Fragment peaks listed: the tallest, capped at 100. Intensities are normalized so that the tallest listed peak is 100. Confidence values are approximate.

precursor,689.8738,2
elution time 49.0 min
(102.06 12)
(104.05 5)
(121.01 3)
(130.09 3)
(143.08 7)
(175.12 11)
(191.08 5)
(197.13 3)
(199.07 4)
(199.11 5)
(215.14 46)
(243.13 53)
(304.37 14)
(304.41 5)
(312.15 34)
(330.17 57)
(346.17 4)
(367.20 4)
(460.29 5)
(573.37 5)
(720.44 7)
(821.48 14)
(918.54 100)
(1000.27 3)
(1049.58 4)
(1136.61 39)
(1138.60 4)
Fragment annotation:
175.12  y1 +R
460.29  y4 +ALT
573.37  y5 +L
720.44  y6 +F
918.54  y8 +PT
1049.58  y9 +M
1136.61  y10 +S
243.13  b2 +LE
330.17  b3 +S
312.15  b3-H2O
215.14  a2
199.11  int(PT)
346.17  int(PTF)
102.06  immonium E
104.05  immonium M
Peptide call: LESMPTFLALTR
Probability: 99%
Modified residues: none
Formula: C62H103N15O18S
Share of listed intensity explained: 85%
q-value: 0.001
Neutral mass: 1377.733 Da
Order not fixed by the main ion series: L1-E2, P5-T6, A9-T11

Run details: Organism(s): Prorocentrum donghaiense. Sample conditions: material: cells (field phytoplankton); setting: coastal sea, dinoflagellate bloom area; extract: tryptic peptides, high-pH reversed-phase fraction. The proteins had been digested by trypsin. Measured on Q Exactive HF (HCD).